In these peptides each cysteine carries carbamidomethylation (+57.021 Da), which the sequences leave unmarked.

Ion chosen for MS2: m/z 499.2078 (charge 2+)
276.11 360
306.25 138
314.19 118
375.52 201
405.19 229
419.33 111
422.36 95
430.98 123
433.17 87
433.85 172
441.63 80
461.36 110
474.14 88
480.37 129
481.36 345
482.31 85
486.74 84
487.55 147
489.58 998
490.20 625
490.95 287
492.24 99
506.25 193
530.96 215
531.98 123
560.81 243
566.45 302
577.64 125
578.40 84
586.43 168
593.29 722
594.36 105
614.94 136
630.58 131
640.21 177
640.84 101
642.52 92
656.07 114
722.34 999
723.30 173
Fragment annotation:
y2 306.25
y3 419.33
y4 506.25
y5 593.29
y6 722.34
b2 276.11
b3 405.19
b4 492.24
b4-H2O 474.14
p-H2O 2+ 490.20
y5 isotope 594.36
y6 isotope 723.30
Call: DCESSLMR (99%)
Mods: only the fixed ones | Calculated mass: 996.4005 Da | Precursor mass error: +0.6 ppm | Bond coverage: 5 of 7 | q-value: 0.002 | Observed mass: 996.401 Da

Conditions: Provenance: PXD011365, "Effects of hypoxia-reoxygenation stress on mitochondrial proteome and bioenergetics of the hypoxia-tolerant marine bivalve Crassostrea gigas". Source species: Magallana gigas. The proteins were cleaved with trypsin. Fragments were measured at unit resolution, so match them within 0.5 m/z.